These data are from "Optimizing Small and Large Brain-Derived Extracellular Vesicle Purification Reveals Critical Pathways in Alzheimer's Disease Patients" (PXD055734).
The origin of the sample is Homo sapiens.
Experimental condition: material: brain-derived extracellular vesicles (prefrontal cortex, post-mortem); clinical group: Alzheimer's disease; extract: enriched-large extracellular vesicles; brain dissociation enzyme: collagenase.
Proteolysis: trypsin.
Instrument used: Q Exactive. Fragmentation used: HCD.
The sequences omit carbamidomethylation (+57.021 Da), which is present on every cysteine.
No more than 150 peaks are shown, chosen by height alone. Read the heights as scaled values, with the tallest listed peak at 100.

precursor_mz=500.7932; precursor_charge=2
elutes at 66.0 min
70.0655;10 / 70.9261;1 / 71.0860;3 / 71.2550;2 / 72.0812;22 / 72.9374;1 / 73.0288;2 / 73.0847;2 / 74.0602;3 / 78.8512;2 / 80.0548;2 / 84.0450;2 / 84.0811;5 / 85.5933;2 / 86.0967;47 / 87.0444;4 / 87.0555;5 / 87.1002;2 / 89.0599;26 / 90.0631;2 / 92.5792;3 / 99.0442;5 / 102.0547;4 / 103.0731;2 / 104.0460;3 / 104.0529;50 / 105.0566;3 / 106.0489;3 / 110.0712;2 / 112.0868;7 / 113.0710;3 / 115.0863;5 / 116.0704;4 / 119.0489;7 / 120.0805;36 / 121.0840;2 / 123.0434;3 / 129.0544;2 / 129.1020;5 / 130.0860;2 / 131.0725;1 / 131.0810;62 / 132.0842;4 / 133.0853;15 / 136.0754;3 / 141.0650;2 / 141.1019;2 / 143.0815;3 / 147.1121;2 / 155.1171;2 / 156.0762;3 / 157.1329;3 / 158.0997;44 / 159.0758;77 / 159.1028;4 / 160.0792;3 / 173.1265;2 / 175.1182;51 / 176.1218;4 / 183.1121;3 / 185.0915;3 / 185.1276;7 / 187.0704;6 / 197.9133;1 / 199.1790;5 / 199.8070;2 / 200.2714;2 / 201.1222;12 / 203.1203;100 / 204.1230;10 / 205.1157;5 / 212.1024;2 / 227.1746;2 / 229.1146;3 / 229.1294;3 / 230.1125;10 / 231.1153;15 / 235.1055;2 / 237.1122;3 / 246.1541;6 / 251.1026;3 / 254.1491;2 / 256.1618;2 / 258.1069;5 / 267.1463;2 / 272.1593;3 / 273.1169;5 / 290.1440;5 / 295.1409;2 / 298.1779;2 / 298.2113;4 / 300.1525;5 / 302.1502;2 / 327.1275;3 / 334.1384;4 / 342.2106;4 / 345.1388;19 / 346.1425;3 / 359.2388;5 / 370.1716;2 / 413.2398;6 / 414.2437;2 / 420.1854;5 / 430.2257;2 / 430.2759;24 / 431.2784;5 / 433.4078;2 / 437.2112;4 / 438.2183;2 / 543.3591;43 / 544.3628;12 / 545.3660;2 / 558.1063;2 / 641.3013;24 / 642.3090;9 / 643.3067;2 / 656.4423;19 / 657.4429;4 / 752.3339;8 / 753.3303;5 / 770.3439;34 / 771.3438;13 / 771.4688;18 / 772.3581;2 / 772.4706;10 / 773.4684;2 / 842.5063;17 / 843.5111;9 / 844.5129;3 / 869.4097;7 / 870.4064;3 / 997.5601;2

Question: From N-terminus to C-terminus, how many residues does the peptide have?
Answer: The peptide is 10 residues long.

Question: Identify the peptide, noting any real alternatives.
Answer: SAADIIALAR
Posterior probability: 99%

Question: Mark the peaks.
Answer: 86.0967 is Imm-L/I, 87.1002 is Imm-L/I isotope, 112.0868 is Imm-R-NH3, 115.0863 is AA-CO internal, 131.0810 is a2, 132.0842 is a2 isotope, 141.0650 is b2-H2O, 143.0815 is AA internal, 157.1329 is IA-CO internal, 159.0758 is b2, 160.0792 is b2 isotope, 175.1182 is y1, 176.1218 is y1 isotope, 185.1276 is IA internal, 187.0704 is AD internal, 199.1790 is II-CO internal, 212.1024 is b3-H2O, 227.1746 is II internal, 229.1294 is y2-NH3, 230.1125 is b3, 246.1541 is y2, 258.1069 is AAD internal, 298.2113 is IIA internal, 300.1525 is ADI internal, 327.1275 is b4-H2O, 342.2106 is y3-NH3, 345.1388 is b4, 346.1425 is b4 isotope, 359.2388 is y3, 413.2398 is y8-NH3++, 430.2759 is y4, 431.2784 is y4 isotope, 543.3591 is y5, 544.3628 is y5 isotope, 545.3660 is y5 2nd isotope, 656.4423 is y6, 657.4429 is y6 isotope, 771.4688 is y7, 772.4706 is y7 isotope, 773.4684 is y7 2nd isotope, 842.5063 is y8, 843.5111 is y8 isotope, 844.5129 is y8 2nd isotope
Further peaks fit a co-eluting peptide: MVEGFFDR, 2+, precursor 500.73. Ions: 231.1153 is b2, 290.1440 is y2, 437.2112 is y3, 641.3013 is y5, 770.3439 is y6, 869.4097 is y7